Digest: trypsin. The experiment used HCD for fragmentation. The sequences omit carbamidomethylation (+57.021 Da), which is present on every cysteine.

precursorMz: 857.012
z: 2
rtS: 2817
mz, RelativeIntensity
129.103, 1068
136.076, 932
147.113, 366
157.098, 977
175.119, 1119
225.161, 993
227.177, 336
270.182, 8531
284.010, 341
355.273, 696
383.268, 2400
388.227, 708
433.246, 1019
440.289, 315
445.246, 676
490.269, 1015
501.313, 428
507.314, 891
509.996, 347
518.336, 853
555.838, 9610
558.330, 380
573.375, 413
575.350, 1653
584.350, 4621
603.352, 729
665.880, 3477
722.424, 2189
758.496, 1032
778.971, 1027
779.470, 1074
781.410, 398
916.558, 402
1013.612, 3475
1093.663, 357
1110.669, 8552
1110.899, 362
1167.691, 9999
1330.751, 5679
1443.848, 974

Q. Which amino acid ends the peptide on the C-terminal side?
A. Arginine (R)

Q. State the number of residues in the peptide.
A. 17 residues.

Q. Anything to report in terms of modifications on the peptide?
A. No, none.

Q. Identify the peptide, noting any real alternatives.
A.
1. GVLLYGPPGTGKTLLAR	confident, 99%

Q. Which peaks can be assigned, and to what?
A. 129.103 a2, 136.076 imm. Y, 157.098 b2, 175.119 y1, 227.177 LL internal, 270.182 b3, 355.273 a4, 383.268 b4, 507.314 y10^2, 555.838 y11^2, 573.375 y5, 584.350 y12^2, 603.352 b6, 665.880 y13^2, 722.424 y14^2, 758.496 y7, 778.971 y15^2, 779.470 y15^2+i, 916.558 y9, 1013.612 y10, 1110.669 y11, 1167.691 y12, 1330.751 y13, 1443.848 y14